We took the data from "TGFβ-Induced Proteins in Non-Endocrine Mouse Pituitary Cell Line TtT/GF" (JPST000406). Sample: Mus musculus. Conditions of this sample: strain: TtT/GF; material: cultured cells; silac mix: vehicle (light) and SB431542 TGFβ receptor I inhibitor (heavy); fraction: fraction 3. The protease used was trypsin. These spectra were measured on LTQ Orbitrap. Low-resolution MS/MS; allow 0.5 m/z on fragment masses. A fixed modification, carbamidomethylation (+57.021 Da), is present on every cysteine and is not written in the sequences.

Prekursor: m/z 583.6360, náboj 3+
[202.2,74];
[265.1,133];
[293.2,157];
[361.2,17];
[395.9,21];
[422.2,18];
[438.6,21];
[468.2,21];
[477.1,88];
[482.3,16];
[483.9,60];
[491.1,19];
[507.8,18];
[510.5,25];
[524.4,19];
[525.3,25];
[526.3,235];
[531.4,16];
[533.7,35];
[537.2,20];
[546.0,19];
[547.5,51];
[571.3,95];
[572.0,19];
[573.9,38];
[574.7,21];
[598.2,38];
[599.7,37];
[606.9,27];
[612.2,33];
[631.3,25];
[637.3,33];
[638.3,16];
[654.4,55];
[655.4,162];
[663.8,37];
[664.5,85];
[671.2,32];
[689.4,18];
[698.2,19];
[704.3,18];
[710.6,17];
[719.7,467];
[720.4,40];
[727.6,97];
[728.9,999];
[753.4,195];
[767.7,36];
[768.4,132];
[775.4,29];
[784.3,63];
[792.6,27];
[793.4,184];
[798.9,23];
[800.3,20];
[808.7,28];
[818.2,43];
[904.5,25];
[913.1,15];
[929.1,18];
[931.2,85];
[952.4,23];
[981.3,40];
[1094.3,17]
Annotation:
y4	526.3
y5	655.4
y6	768.4
y7	931.2
y9++	606.9
y10++	664.5
y11++	728.9
y12++	793.4
b2	293.2
b4	537.2
b5	671.2
b6	818.2
b7	981.3
b9++	612.2
b12++	798.9
y5-H2O	637.3
y11-H2O++	719.7
b6-H2O	800.3
a2	265.1
y5-H2O M+1	638.3
Plausible peptides:
1. YEEDK[+6.0201]FYLEPYLK[+6.0201] (0.99)
Elemental formula: C72[13C]12H117N15O25 | Calculated mass: 1747.8748 Da | Intensity explained: 64% | Backbone bonds with an ion: 10 of 12 | Source protein: Cytochrome b-c1 complex subunit 7 (Uqcrb, Q9D855) | Protein positions: 84-96 | Protein's organism: Mus musculus